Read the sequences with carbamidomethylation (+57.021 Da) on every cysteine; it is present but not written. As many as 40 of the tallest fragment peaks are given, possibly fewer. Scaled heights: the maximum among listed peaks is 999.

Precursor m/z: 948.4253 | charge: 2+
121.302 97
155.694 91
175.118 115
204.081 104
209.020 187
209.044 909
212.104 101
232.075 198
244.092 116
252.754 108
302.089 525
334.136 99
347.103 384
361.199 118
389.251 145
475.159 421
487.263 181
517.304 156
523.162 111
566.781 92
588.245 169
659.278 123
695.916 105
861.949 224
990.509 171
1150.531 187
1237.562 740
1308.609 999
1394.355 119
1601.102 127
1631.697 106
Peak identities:
- y1, 175.118
- y3, 389.251
- y4, 517.304
- y8, 990.509
- y9, 1150.531
- y10, 1237.562
- y11, 1308.609
- b2, 232.075
- b3, 347.103
- b4, 475.159
- b5, 588.245
- b6, 659.278
- a2, 204.081
- internal DQ, 244.092
Match: CADQLASCDVQMQTIR
Probability correct: 99%
Mods: only the fixed ones
Monoisotopic mass: 1894.8336 Da
Explained intensity: 55%
Backbone bonds with an ion: 10 of 15
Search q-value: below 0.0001
Protein's organism: Liquorilactobacillus hordei
Measured neutral mass: 1894.836 Da
Order not shown by the fragments: C1-A2, D9-M12, T14-I15

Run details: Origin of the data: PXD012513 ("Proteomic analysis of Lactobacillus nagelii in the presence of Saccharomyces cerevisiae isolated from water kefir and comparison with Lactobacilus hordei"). Label-free proteomics of water kefir lactic acid bacteria (Lactobacillus nagelii and Lactobacillus hordei) grown alone or in co-culture with Saccharomyces cerevisiae, to predict metabolic exchange between bacteria and yeast. Cultures were grown in water kefir medium for 10 h in triplicate; this dataset holds a single-culture L. hordei run. Recorded for this sample: organism: Liquorilactobacillus hordei; strain: TMW 1.1822; material: whole culture cells; treatment: none (single culture); time: 10 hour; medium: water kefir medium. The digestion used trypsin. The measurements used Q Exactive HF as the mass spectrometer and HCD for fragmentation.